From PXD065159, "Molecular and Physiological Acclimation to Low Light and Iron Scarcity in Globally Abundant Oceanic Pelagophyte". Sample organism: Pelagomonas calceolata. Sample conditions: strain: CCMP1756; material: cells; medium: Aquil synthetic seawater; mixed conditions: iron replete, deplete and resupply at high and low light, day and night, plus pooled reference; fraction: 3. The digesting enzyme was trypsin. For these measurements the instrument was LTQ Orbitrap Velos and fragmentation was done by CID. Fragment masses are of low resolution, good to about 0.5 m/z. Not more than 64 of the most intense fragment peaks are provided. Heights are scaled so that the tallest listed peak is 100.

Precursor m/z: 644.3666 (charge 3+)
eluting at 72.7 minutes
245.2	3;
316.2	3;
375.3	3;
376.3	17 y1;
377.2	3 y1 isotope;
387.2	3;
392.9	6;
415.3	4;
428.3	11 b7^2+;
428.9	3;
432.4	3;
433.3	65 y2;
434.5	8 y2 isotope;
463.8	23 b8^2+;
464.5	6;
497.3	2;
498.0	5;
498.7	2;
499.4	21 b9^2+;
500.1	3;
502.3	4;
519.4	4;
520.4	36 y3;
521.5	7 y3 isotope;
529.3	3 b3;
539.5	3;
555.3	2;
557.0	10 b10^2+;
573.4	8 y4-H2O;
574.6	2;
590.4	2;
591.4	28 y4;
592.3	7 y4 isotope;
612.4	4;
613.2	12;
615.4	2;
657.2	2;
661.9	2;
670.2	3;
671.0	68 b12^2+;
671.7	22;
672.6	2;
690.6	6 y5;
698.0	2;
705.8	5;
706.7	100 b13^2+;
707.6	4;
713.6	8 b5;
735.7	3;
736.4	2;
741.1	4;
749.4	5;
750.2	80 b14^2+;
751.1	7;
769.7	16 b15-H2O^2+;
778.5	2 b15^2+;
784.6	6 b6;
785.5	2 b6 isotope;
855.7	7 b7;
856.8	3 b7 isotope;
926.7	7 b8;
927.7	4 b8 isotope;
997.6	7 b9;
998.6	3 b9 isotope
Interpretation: [TMT6plex]-IADAIAAAADEVASGK[TMT6plex] (0.99)
Modified residues: a TMT 6/10/11-plex tag on the N-terminus and a TMT 6/10/11-plex tag on K16 | Molecular formula: C78[13C]8H145N19[15N]2O28 | Intensity explained: 80% | Backbone bonds with an ion: 12 of 15 | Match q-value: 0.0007 | From protein: fumarate hydratase (PECAL_1P13630, A0A8J2SCA1) | Taxon: Pelagomonas calceolata | Measured neutral mass: 1930.078 Da